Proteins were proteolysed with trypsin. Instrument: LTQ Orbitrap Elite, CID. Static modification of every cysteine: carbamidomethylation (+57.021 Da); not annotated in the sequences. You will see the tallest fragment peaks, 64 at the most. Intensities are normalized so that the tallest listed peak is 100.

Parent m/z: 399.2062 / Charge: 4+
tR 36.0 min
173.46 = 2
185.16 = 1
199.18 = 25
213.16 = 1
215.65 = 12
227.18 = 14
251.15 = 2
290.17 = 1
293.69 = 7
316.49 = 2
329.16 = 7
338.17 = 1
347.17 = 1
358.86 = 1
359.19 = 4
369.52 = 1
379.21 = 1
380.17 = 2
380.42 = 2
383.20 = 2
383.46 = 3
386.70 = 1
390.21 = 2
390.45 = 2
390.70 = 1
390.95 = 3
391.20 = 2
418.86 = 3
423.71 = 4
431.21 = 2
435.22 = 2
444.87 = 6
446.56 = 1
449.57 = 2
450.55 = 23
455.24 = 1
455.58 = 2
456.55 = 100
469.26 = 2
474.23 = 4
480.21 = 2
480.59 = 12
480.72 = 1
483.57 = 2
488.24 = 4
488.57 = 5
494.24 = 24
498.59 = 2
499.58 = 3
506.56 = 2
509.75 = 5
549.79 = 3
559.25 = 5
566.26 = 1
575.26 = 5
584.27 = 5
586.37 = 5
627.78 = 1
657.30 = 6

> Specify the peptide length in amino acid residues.
It contains 14 residues.

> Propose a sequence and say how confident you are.
LILHGTSSQPEHM[Oxidation]K (prob. 0.99)

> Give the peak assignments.
431.21 (y3); 657.30 (y5); 329.16 (y5^2); 480.21 (y8^2); 559.25 (y10^2); 627.78 (y11^2); 418.86 (y11^3); 456.55 (y12^3); 494.24 (y13^3); 227.18 (b2); 469.26 (b9^2); 199.18 (a2); 383.20 (precursor-64^4); 251.15 (internal-LH); 383.46 (precursor-64^4 13C)